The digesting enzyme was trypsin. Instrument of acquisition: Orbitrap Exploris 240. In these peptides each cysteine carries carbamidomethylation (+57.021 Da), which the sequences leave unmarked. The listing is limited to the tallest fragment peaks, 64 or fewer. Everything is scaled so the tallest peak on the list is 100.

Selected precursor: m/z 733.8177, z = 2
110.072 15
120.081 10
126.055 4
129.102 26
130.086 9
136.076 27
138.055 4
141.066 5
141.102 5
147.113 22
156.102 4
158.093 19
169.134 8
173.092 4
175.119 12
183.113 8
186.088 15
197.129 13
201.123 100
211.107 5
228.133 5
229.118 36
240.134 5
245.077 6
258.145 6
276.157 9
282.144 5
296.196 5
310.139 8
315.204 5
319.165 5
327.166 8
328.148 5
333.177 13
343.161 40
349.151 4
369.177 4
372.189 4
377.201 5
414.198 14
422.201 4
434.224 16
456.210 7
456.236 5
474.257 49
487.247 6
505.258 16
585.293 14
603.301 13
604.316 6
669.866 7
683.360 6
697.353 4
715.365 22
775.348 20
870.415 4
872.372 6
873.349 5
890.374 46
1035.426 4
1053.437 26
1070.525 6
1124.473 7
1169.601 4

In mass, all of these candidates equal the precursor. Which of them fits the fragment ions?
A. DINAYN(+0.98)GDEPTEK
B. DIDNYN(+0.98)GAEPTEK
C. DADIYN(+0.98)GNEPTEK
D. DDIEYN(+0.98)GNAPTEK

DINAYN(+0.98)GDEPTEK, labeled A. Matches (b and y ions) = 12 for A, 6 for B, 5 for C and 4 for D.

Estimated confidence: 0.99
Annotation: a2 (201.12); y4 (474.26); y8 (890.37); b3 (343.16); b2 (229.12); imm Y (136.08); y9 (1053.44); y1-H2O (129.10); y1 (147.11); y7 (775.35); int(NA-CO) (158.09); int(NA) (186.09); b4 (414.20); y5-H2O (585.29); y5 (603.30); y1-NH3 (130.09); y2 (276.16); int(EPT-H2O) (310.14); y10 (1124.47); y8-H2O (872.37); y2-H2O (258.15); int(DE) (245.08); b2-H2O (211.11); int(EPT) (328.15); y3 (377.20); y8-NH3 (873.35); int(IN) (228.13); y9-H2O (1035.43); int(NAY) (349.15)